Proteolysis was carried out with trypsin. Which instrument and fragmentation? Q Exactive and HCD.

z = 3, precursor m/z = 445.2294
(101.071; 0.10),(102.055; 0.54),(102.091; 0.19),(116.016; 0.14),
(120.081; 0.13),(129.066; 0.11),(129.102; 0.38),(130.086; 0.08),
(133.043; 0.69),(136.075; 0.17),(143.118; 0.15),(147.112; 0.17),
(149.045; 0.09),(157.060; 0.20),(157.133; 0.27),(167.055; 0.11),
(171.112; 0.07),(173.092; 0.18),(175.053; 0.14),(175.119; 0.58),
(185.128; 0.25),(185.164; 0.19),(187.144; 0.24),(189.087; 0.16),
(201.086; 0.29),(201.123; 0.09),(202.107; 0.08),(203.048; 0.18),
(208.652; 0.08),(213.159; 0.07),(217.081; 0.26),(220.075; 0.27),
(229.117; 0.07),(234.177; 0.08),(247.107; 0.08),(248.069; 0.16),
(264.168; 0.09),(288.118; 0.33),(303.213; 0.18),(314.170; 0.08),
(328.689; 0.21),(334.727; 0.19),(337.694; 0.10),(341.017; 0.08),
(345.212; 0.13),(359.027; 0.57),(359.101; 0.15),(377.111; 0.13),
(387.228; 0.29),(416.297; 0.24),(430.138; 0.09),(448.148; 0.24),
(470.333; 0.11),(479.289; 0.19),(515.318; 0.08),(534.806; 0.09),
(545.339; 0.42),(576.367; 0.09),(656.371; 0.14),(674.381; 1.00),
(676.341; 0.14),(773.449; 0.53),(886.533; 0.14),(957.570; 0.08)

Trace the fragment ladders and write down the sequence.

The precursor appears at m/z 445.2294 with charge 3+; its neutral mass is 1332.666 Da.

y ladder from the C-terminus, baseline water + proton = 19.018:
y1 175.119: +156.101 = R
y2 303.213: +128.094 = K
y3 416.297: +113.084 = L/I
y4 545.339: +129.042 = E
y5 674.381: +129.042 = E
y6 773.449: +99.068 = V
y7 886.533: +113.084 = L/I
y8 957.570: +71.037 = A
The last y ion falls 376.10 short of MH+, which corresponds to an unassigned stretch

The b ladder begins at 1.007 (a proton) and is read from the N-terminus:
b2 248.069: +247.062 = a gap consistent with C(+57.02) + S
b3 377.111: +129.042 = E
b4 448.148: +71.037 = A

The steps fix <gap 247.062>EALVEELKR, where a mass stands for residues that they leave open. Read L as L or I.

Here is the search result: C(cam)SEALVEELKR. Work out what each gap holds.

247.062 = C(cam)S (calculated 247.063)
The peptide's calculated mass is 1332.671 Da.

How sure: 99%
Marked peaks: 175.119: y1; 303.213: y2; 416.297: y3; 208.652: y3(2+); 545.339: y4; 674.381: y5; 337.694: y5(2+); 773.449: y6; 387.228: y6(2+); 886.533: y7; 957.570: y8; 479.289: y8(2+); 248.069: b2; 377.111: b3; 448.148: b4; 264.168: y4-H2O(2+); 656.371: y5-H2O; 328.689: y5-H2O(2+); 534.806: y9-H2O(2+); 359.101: b3-H2O; 430.138: b4-H2O; 133.043: a1; 220.075: a2; 157.133: AL-CO internal; 173.092: EA-CO internal; 185.128: AL internal; 185.164: LV-CO internal; 189.087: SE-CO internal; 201.086: EA internal; 201.123: VE-CO internal; 213.159: LV internal; 217.081: SE internal; 229.117: VE internal; 288.118: SEA internal; 314.170: EAL internal; 102.055: imm. E